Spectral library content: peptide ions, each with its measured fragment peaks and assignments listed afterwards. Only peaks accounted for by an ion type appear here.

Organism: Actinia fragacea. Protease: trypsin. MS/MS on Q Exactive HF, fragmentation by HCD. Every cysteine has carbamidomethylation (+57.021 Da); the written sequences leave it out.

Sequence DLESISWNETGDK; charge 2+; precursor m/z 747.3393
102.055 (8) imm E
129.102 (12) y1-H2O
130.086 (4) y1-NH3
147.112 (13) y1
159.091 (4) imm W
199.071 (8) internal-ES-H2O
201.123 (100) a2
215.138 (5) internal-LE-CO
217.081 (6) internal-ES
229.117 (56) b2
243.133 (4) internal-LE
244.092 (7) internal-NE
319.160 (8) y3
330.164 (4) a3
340.150 (4) b3-H2O
358.159 (20) b3
420.207 (16) y4
427.180 (31) b4-H2O
445.190 (13) b4
517.199 (4) internal-SWNE
540.264 (4) b5-H2O
549.251 (8) y5
663.291 (24) y6
849.370 (21) y7
918.390 (6) y8-H2O
936.401 (81) y8
1049.485 (18) y9
1136.516 (35) y10
1247.552 (5) y11-H2O
1265.559 (13) y11
Conf.: 99%

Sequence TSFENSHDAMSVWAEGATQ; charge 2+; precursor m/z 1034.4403
101.072 (11) imm Q
120.081 (16) imm F
130.050 (16) y1-NH3
147.077 (75) y1
159.092 (47) imm W
201.087 (11) internal-AE
230.114 (28) y2-H2O
231.098 (15) y2-NH3
248.124 (100) y2
258.109 (24) internal-AEG
301.152 (12) y3-H2O
358.173 (32) y4-H2O
359.155 (10) y4-NH3
762.337 (20) y7
918.353 (11) b8
989.390 (25) b9
1120.431 (23) b10
1189.450 (25) b11-H2O
1207.458 (20) b11
1288.528 (45) b12-H2O
1306.540 (42) b12
1492.615 (19) b13
1692.675 (12) b15
Conf.: 99%